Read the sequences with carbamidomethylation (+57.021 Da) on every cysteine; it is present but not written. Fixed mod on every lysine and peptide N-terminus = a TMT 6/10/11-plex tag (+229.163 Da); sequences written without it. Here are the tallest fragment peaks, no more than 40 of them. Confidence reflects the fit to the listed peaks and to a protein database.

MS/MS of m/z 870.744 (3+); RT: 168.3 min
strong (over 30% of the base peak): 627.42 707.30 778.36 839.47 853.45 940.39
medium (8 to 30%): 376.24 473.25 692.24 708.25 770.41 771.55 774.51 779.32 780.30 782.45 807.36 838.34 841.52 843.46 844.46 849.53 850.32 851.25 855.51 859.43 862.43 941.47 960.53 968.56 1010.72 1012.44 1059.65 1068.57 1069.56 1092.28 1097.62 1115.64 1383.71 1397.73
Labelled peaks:
| m/z | ion |
|---|---|
| 707.30 | y6 |
| 778.36 | y7 +A |
| 627.42 | y11^2 |
| 692.24 | y12^2 +E |
| 807.36 | y14^2 +AC |
| 770.41 | b5 |
| 940.39 | b7 +VA |
| 1068.57 | b9 +GA |
| 862.43 | y16-H2O^2 |
| 841.52 | a6 |
| 708.25 | y6 isotope |
| 779.32 | y7 isotope |
Peptide: LSPENVAGACEDGW(+3.99)LADCGSLR
ID confidence: 35%

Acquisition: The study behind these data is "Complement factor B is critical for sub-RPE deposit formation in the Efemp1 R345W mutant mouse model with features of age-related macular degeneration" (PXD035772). The sample originates from Mus musculus. Protease: trypsin. Recorded with CID fragmentation (instrument: Orbitrap Fusion Lumos). The fragment scans are low resolution (about ±0.5 m/z).